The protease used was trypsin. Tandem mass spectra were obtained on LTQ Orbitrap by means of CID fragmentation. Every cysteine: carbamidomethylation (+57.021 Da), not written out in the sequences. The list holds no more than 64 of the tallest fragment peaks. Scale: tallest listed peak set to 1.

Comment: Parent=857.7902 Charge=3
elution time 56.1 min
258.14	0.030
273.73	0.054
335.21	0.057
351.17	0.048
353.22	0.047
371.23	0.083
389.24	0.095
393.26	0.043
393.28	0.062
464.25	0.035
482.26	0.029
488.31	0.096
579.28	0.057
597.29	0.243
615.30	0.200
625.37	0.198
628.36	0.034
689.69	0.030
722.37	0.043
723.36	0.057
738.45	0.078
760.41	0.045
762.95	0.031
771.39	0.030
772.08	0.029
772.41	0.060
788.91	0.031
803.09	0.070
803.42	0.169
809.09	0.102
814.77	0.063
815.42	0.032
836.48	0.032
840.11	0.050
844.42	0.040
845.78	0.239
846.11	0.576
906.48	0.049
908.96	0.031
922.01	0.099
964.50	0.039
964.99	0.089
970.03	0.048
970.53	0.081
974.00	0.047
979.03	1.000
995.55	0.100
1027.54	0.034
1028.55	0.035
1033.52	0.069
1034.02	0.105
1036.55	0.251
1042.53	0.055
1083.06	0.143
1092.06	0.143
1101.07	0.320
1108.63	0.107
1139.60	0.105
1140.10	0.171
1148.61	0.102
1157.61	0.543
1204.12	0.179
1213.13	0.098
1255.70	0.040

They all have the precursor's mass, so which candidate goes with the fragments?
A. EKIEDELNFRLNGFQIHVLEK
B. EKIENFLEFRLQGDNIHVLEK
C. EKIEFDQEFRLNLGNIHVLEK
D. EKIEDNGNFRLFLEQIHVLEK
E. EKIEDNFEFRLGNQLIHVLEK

The answer is EKIEDNGNFRLFLEQIHVLEK, option D.

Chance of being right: 99%
Assignments:
979.03  y16++
1157.61  y19++
1101.07  y18++
1036.55  y17++
597.29  b5-H2O
615.30  b5
625.37  y5
1204.12  b20-H2O++
1140.10  b19-NH3++
1083.06  b18-H2O++
1092.06  b18++
1108.63  y9
1034.02  b17-NH3++
1139.60  b19-H2O++
1148.61  b19++
995.55  y8
922.01  y15++
1213.13  b20++
488.31  y4
389.24  y3
964.99  b16-H2O++
371.23  b3
970.53  y16-NH3++
738.45  y6
1033.52  b17-H2O++
814.77  y20+++
772.41  y19+++ 13C
723.36  b12-H2O++
1042.53  b17++
970.03  y16-H2O++
974.00  b16++
353.22  b3-H2O
1255.70  y10
844.42  b14-H2O++
628.36  y10++
1027.54  y17-H2O++
836.48  y13++
788.91  b13++
762.95  y12++
258.14  b2
482.26  b4-H2O
772.08  y19+++